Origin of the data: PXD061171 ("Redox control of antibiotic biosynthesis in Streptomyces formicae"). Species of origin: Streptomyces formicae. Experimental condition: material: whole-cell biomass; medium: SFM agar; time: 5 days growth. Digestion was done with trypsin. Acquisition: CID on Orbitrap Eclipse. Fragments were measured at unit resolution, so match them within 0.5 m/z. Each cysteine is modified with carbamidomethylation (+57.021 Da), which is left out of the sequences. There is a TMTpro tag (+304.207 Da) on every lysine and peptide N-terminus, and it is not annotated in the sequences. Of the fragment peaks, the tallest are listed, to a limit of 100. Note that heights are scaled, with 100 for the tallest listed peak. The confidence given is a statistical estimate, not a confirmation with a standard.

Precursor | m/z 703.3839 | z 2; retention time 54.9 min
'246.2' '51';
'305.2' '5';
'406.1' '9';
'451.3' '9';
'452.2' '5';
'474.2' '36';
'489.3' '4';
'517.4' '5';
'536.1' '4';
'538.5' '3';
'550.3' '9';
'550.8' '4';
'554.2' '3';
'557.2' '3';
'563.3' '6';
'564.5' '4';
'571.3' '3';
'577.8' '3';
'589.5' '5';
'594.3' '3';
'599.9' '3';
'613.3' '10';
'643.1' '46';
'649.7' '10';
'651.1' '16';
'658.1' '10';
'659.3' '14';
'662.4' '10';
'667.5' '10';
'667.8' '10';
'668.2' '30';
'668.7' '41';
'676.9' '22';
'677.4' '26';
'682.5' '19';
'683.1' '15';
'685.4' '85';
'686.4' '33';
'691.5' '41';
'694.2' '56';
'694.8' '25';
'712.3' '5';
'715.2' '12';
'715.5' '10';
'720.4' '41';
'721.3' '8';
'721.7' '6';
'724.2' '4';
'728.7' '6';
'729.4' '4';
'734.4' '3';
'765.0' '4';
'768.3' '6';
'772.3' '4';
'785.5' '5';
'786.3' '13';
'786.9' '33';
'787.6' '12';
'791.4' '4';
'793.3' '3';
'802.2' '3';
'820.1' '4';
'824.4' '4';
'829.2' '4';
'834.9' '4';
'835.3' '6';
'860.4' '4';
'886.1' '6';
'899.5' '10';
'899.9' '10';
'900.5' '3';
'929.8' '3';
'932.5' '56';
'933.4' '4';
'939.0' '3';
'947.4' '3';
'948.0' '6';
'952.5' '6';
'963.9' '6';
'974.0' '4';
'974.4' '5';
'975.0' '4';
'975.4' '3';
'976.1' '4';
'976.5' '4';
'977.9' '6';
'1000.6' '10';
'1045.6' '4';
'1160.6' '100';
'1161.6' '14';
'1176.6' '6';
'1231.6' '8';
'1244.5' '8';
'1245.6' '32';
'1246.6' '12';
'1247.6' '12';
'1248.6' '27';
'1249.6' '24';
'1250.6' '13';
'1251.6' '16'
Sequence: TGSAVPDLDAR (0.99)
Modifications: only the fixed ones
Chemical formula: C53[13C]7H101N15[15N]2O21
Calculated monoisotopic mass: 1404.7533 Da
Error: -0.1 ppm
Bond coverage: 8 of 10
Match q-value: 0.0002
Protein: Polysaccharide biosynthesis protein C-terminal domain-containing protein (KY5_1600, A0A291Q516)
Protein positions: 716-726
Assigned peaks: {"b9": 1160.6, "precursor-H2O^2+": 694.2, "b7": 932.5, "y2": 246.2, "b5": 720.4, "y4": 474.2, "b9 iso1": 1161.6, "y10": 1000.6, "b3": 550.3, "b1": 406.1, "b5 iso1": 721.3, "b10": 1231.6, "y7": 785.5, "b7 iso1": 933.4, "b8": 1045.6, "y5-H2O": 571.3}